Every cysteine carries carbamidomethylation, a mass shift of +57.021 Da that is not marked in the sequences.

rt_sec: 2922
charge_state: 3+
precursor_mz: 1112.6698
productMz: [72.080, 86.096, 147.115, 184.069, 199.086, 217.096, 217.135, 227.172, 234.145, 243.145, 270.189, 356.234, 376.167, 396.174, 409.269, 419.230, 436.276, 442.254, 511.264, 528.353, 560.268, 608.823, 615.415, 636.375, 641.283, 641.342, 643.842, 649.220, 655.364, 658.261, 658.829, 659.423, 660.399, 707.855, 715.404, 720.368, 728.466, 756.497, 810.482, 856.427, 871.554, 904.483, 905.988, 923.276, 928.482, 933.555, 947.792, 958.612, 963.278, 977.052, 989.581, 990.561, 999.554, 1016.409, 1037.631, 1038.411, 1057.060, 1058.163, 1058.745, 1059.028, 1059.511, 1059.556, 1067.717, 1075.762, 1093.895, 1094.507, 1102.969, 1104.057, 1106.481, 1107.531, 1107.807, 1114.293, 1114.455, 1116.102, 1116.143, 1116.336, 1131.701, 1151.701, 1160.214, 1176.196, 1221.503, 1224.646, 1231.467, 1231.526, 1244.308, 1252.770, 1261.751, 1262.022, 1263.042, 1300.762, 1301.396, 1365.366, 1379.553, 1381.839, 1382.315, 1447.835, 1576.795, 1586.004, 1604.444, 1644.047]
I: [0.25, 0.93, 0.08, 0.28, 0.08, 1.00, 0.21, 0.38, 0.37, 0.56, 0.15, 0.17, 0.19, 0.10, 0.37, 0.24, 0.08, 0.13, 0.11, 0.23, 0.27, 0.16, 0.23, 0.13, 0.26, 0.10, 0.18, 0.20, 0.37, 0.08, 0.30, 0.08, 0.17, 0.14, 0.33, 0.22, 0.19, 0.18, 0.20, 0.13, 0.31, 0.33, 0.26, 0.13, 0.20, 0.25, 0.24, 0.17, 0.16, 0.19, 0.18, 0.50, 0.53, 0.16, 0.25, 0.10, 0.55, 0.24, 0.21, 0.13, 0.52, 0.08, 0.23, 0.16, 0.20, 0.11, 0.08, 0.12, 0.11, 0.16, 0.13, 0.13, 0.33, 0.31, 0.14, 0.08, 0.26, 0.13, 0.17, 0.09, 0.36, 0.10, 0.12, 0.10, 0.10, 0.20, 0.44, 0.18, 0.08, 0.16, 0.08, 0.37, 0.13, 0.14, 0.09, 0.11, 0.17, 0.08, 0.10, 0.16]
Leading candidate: IIFSLNKGIFLLLIRFILFGIAILGGVCSK
Match probability: 90%
Theoretical neutral mass: 3334.9971 Da
Precursor mass error: -2.9 ppm
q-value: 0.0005
Protein match: Disintegrin and metalloproteinase domain-containing protein 20-like (A0A3Q2HAU9)
Position in protein: 694-723
Neutral mass: 3334.988 Da
Order taken from the database: F3-L5, N6-I14, A22-I23, G25-C28
Explained peaks: [(147.115, "y1"), (234.145, "y2"), (720.368, "y7"), (904.483, "y9"), (1447.835, "y14"), (1381.839, "y25 2+"), (227.172, "b2"), (1586.004, "b14"), (871.554, "b15 2+"), (1058.163, "b18 2+"), (1131.701, "b19 2+"), (1160.214, "b20 2+"), (1365.366, "b24 2+"), (376.167, "y3-H2O"), (999.554, "y10-H2O"), (715.404, "y14-H2O 2+"), (356.234, "b3-H2O"), (728.466, "b13-NH3 2+"), (1151.701, "b20-NH3 2+"), (72.080, "imm V"), (86.096, "imm L/I")]

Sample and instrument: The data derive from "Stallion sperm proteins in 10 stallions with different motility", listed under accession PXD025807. The sample was prepared from Equus caballus. Sample conditions: material: spermatozoa; method: reversed-phase UHPLC, positive ESI, Q-TOF, auto MS/MS, label-free. The protease used was trypsin. Fragmentation = CID.